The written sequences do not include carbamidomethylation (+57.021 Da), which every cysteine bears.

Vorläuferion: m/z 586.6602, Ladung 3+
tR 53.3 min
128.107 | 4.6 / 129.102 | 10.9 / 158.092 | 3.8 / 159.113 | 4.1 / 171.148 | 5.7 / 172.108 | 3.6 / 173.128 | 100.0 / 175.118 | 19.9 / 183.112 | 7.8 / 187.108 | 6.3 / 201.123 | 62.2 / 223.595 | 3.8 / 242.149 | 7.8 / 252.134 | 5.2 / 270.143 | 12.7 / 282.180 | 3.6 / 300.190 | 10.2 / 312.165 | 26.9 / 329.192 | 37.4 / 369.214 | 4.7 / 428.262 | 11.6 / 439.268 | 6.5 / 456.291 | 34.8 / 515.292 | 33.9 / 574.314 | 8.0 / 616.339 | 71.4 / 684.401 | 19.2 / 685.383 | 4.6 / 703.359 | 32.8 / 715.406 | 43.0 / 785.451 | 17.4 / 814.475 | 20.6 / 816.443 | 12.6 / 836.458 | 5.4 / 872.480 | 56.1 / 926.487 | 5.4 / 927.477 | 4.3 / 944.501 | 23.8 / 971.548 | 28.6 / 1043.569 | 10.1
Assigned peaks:
| m/z | ion |
|---|---|
| 175.118 | y1 +R |
| 329.192 | y3 +PG |
| 428.262 | y4 +V |
| 515.292 | y5 +S |
| 616.339 | y6 +T |
| 715.406 | y7 +V |
| 814.475 | y8 +V |
| 574.314 | b6 |
| 703.359 | b7 +E |
| 816.443 | b8 +L |
| 944.501 | b9 +Q |
| 1043.569 | b10 +V |
| 158.092 | y1-NH3 |
| 312.165 | y3-NH3 |
| 926.487 | b9-H2O |
| 927.477 | b9-NH3 |
| 159.113 | internal SV-CO |
| 173.128 | internal VT-CO |
| 183.112 | internal VT-H2O |
| 187.108 | internal SV |
| 201.123 | internal VT |
| 242.149 | internal LQ |
| 282.180 | internal VVT-H2O |
| 300.190 | internal VVT |
Candidates: {"KTSSGLELQVVTSVPGR": 0.99}
PTMs: none; Chemical formula: C75H132N22O26; Calculated mass: 1756.9683 Da; Intensity explained: 72%; Cleavages seen: 10 of 16; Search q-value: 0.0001; Stretches of unproven order: K1-L6, P15-G16

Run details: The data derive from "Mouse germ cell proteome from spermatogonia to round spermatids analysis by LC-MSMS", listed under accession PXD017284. The sample was sourced from Mus musculus. Recorded for this sample: material: male germ cells; fraction: fraction 5. The proteins had been digested by trypsin. Recorded with HCD fragmentation (instrument: Q Exactive HF).